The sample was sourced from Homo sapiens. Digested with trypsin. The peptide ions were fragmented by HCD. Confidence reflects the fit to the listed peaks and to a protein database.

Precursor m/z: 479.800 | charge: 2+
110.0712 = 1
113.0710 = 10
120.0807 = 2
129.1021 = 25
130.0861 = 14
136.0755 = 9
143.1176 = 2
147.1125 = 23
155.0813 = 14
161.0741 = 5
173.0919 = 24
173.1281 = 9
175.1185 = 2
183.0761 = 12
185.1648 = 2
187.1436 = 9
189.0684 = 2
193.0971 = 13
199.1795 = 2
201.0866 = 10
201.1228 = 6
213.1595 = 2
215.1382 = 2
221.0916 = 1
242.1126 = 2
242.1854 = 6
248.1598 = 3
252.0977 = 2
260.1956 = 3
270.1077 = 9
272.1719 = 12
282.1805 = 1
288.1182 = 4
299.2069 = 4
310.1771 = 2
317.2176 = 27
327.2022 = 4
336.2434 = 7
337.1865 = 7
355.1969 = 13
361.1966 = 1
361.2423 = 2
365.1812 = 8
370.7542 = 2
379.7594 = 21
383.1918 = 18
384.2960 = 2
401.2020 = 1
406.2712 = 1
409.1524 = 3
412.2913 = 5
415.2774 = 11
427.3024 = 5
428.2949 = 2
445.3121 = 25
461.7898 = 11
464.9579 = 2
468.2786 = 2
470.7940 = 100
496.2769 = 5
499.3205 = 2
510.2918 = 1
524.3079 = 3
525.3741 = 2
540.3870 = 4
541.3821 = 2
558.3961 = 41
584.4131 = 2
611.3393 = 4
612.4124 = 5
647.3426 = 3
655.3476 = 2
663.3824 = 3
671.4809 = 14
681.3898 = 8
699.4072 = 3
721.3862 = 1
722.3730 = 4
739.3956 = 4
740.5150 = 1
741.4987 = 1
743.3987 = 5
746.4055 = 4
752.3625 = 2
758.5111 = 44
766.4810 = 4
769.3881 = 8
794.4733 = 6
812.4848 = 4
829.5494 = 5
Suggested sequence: EASLLKGLK (firm)
Explained intensity: 69%
Fragment ions:
  129.1021 y1-H2O
  130.0861 y1-NH3
  147.1125 y1
  173.0919 a2
  173.1281 int. SL-CO
  183.0761 b2-H2O
  201.0866 b2
  201.1228 int. SL
  242.1854 y2-H2O
  260.1956 y2
  270.1077 b3-H2O
  288.1182 b3
  299.2069 y3-H2O
  317.2176 y3
  336.2434 y6 2+
  370.7542 y7-H2O 2+
  379.7594 y7 2+
  383.1918 b4-H2O
  401.2020 b4
  406.2712 y8-H2O 2+
  412.2913 int. LLKG
  415.2774 y8 2+
  427.3024 y4-H2O
  445.3121 y4
  470.7940 p-H2O 2+
  496.2769 b5-H2O
  558.3961 y5
  671.4809 y6
  681.3898 b7-H2O
  699.4072 b7
  758.5111 y7
  794.4733 b8-H2O
  812.4848 b8
  829.5494 y8